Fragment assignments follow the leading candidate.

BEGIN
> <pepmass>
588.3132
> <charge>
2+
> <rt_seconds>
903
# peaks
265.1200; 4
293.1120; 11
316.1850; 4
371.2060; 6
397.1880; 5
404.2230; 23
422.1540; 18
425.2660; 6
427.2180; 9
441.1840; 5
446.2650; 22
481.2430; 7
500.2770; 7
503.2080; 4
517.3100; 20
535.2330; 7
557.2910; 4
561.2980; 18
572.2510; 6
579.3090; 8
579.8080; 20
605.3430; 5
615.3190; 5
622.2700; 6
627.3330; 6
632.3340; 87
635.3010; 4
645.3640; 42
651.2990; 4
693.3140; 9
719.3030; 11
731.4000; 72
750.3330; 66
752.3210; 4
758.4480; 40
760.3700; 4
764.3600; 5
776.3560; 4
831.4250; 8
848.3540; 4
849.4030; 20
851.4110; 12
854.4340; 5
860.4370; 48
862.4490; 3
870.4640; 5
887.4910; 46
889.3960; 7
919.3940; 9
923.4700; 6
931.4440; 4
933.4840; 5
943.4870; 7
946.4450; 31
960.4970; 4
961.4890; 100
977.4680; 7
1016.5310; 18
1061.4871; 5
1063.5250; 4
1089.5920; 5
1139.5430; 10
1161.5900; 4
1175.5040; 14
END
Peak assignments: 316.1850 b3+, 427.2180 b4-H2O+, 446.2650 y4+, 481.2430 y9++, 561.2980 y5+, 579.3090 prec-H2O++, 579.8080 prec-NH3++, 615.3190 y6-NH3+, 632.3340 y6+, 731.4000 y7+, 860.4370 y8+, 943.4870 y9-H2O+, 961.4890 y9+
Likeliest peptide: TLTEVADGTLR
Confidence in the match: confident, 99%
Modified residues: none | Molecular formula: C49H86N14O19 | Calculated monoisotopic mass: 1174.6194 Da | Precursor error: -6.4 ppm | Share of listed intensity explained: 42% | Measured neutral mass: 1174.612 Da | Order taken from the database: T1-L2, G8-R11

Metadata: The protein sample was treated with trypsin for digestion. Measured on timsTOF Pro.